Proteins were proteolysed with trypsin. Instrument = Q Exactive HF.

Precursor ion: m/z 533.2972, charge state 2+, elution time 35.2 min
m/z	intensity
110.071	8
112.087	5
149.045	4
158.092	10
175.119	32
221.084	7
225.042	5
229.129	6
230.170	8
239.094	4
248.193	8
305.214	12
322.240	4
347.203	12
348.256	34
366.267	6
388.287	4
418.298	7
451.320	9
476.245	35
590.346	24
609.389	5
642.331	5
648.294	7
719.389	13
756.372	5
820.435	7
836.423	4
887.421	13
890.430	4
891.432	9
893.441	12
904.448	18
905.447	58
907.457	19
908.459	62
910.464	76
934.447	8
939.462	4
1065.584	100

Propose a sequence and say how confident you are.
(tmtpro)-IGDETAR
Confidence: secure, 99%
Close rivals: none close

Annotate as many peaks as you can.
y1 175.119; y3 347.203; y4 476.245; y6 648.294; b1 418.298; b3 590.346; b4 719.389; b5 820.435; y1-NH3 158.092; y2-NH3 229.129; prec 1065.584; Imm-R-NH3 112.087; whole tag 305.214